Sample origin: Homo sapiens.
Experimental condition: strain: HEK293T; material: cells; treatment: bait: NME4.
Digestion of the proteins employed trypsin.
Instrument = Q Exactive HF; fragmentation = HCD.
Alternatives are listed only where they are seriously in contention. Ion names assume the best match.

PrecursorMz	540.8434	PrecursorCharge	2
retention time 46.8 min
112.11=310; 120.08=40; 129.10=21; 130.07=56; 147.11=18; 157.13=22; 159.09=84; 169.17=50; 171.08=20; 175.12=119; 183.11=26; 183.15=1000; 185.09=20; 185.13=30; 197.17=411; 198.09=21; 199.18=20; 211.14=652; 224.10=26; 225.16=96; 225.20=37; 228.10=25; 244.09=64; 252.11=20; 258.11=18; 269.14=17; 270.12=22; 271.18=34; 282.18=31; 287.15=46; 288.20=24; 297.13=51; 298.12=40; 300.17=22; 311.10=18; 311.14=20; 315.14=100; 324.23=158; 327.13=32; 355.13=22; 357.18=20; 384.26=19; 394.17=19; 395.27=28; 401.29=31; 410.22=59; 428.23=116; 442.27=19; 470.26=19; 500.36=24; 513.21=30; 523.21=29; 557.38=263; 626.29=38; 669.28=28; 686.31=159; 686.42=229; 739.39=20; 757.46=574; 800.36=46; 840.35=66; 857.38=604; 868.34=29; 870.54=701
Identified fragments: y1 +R at 175.12; y2 +L at 288.20; y3 +I at 401.29; y4 +V at 500.36; y5 +G at 557.38; y6 +E at 686.42; y7 +A at 757.46; y8 +L at 870.54; b2 +[Delta:H(2)C(2)]-AL at 211.14; b3 +L at 324.23; b4 +A at 395.27; y2-NH3 at 271.18; y3-NH3 at 384.26; a2 at 183.15; int LA-CO at 157.13; int LA at 185.13; int AEG at 258.11; int AEGV at 357.18
What it could be: {"[Delta:H(2)C(2)]-ALLAEGVILR": 0.85}
Theoretical neutral mass: 1079.6703 Da; Error: +1.8 ppm; Intensity explained: 56%; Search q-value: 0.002; Protein: Small ribosomal subunit protein mS23 (MRPS23, Q9Y3D9); Species: Homo sapiens; Residues whose order the peaks leave open: A1-L2